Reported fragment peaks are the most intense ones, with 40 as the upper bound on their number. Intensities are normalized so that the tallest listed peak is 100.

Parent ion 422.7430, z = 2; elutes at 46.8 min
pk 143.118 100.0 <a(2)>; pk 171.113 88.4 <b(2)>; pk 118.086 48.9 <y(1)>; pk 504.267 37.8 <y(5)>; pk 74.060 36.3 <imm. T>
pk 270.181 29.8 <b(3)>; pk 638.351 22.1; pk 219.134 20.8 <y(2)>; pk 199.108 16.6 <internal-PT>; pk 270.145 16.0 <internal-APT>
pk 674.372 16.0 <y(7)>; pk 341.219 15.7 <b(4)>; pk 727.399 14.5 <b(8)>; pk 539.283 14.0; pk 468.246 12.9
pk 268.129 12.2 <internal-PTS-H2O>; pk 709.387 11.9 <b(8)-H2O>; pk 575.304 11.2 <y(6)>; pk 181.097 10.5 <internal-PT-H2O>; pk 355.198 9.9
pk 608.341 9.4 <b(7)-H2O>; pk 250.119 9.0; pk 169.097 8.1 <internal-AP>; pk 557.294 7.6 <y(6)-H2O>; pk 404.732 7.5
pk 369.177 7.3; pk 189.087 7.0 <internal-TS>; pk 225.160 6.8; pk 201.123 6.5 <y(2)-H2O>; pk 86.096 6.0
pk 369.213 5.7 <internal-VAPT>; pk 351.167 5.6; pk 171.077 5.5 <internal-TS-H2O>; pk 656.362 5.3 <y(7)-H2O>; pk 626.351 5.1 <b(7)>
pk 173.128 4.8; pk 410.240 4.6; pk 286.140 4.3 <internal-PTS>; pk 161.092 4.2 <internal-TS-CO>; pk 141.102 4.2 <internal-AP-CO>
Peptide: AVVAPTSTV (0.90); else AVVPSTATV (0.05)
The fragments do not clearly separate these candidates.
Modified residues: none
Molecular formula: C37H65N9O13
Precursor error: +1.5 ppm
Bonds covered: 5 of 8
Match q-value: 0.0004
Observed mass: 843.471 Da
Residues the ladder does not order: A1-V2, P5-S7

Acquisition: Species: Homo sapiens. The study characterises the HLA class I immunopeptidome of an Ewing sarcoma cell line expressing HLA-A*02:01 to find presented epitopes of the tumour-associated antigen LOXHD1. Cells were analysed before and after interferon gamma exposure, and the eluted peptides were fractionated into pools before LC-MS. Sample details: run type: fraction series; strain: SK-N-MC expressing HLA-A*02:01; material: cells; health: Ewing sarcoma; treatment: interferon gamma; dose: 100 IU/mL; time: 24 h; extract: HLA class I peptides (bb7.2 immunoprecipitation); fraction: 1. Protease digestion: not performed. The spectra come from Orbitrap Fusion, and fragmentation was by HCD.